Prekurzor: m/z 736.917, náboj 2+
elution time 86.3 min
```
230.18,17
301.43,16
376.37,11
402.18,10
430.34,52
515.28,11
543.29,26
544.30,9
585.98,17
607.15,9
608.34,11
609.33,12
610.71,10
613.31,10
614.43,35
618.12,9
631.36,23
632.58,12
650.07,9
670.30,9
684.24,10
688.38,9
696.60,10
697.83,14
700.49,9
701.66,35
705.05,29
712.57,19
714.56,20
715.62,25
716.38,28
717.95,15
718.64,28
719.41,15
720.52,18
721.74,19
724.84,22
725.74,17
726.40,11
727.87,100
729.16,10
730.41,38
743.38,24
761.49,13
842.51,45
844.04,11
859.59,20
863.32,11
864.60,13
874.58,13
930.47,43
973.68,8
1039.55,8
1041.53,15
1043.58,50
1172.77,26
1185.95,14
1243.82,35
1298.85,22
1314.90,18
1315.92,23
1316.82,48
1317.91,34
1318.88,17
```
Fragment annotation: 544.30: y4, 631.36: y5, 730.41: y6, 859.59: y7, 930.47: y8, 1043.58: y9, 1172.77: y10, 543.29: b3, 614.43: b4, 743.38: b5, 842.51: b6, 1298.85: b10, 613.31: y5-18, 1039.55: b8-18, 402.18: a2, 515.28: a3, 430.34: b2 or y7(2+), 727.87: parent-18(2+)
Potential peptides: {"[+229.1629]-AEIAEVSQQLR": 0.99}
Modified residues: a TMT 6/10/11-plex tag on the N-terminus; Explained intensity: 41%; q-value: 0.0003; Protein match: Nucleoprotein TPR (PAPYR_4421, A0ABQ8UKC9)

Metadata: Source species: Paratrimastix pyriformis. Sample conditions: material: cells; tmt channels: differential centrifugation subcellular fractions (LOPIT). For digestion, trypsin was used. Acquired on Orbitrap Fusion with CID. Fragment masses are of low resolution, good to about 0.5 m/z.